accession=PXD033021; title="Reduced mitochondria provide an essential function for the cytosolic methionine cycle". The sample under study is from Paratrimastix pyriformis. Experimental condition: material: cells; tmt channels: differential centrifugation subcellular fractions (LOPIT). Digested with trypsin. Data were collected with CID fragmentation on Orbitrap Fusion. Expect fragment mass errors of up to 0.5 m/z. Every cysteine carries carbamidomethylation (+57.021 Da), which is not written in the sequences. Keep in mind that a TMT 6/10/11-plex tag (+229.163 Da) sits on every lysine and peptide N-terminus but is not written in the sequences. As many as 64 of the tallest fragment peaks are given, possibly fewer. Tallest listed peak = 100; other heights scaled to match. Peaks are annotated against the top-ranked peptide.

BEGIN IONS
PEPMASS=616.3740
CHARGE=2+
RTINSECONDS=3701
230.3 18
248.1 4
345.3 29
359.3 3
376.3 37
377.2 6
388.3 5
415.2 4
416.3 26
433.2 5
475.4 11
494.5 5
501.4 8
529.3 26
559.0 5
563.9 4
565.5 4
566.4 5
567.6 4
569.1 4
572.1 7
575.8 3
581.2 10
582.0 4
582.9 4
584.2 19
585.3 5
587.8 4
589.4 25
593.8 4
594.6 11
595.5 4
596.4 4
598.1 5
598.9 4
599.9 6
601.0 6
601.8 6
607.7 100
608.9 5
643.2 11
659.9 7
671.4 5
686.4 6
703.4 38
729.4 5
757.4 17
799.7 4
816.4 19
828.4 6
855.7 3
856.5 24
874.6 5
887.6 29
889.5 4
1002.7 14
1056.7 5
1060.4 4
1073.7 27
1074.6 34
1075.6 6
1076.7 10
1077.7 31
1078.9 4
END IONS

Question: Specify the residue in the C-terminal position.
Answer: Lysine (K)

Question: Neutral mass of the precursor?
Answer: First m/z − 1.00728, then × 2: 1230.733 Da.

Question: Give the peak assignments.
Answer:
- precursor-H2O++, 607.7
- y4, 703.4
- y1, 376.3
- b1, 345.3
- y6, 887.6
- b2, 416.3
- b3, 529.3
- y3, 589.4
- b6, 856.5
- y5, 816.4
- b5, 757.4
- y2, 475.4
- a3, 501.4
- y4-NH3, 686.4
- y1 M+1, 377.2
- a2, 388.3
- y1-NH3, 359.3

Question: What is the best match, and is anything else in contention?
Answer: DAINNVK, probability 99%

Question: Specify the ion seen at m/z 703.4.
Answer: mz=703.4; ion=y4; description=the last 4 residues (NNVK), charge 1+

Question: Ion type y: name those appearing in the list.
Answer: y1, y2, y3, y4, y5 and y6.

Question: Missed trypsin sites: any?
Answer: Zero missed sites.

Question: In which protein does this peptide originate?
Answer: Uncharacterized protein (PAPYR_757, A0ABQ8UYV0), residues 740 to 746.